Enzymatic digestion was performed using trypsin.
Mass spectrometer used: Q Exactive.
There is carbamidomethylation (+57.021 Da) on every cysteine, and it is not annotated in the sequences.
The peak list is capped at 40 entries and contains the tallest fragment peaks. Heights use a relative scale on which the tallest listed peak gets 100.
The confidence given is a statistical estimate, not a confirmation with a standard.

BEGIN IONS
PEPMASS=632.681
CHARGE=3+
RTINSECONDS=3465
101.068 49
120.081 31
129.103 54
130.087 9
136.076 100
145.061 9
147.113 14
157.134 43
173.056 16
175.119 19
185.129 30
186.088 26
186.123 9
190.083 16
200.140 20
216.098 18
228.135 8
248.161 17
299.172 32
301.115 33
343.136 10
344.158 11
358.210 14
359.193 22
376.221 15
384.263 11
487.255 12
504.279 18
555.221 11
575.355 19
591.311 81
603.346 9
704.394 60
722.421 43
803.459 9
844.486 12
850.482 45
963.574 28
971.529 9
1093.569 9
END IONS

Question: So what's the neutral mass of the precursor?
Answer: The m/z less the proton mass (1.00728), all multiplied by 3, is 1895.021 Da.

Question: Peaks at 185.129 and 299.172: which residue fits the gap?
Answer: The observed gap, 114.043, agrees with the residue mass of asparagine (N), 114.043.

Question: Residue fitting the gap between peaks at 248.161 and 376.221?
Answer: For a gap of 128.060, the match is glutamine (Q), with residue mass 128.059.

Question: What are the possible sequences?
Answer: IANIKEFYNVISQQTK [secure, 99%]

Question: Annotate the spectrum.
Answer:
ion	m/z
y1	147.113
y2	248.161
y3	376.221
y4	504.279
y5	591.311
y6	704.394
y7	803.459
b2	185.129
b3	299.172
b9	1093.569
y1-H2O	129.103
y1-NH3	130.087
y3-H2O	358.210
y3-NH3	359.193
y4-NH3	487.255
a2	157.134
int AN	186.088
int NI-CO	200.140
int SQ	216.098
int NI	228.135
int SQQ	344.158
imm F	120.081
imm Y	136.076
Probable co-eluting peptide: DGQLQFTLSVR (2+, m/z 632.34): b2 173.056, y1 175.119, b3 301.115, y5 575.355, y6 722.421, y7 850.482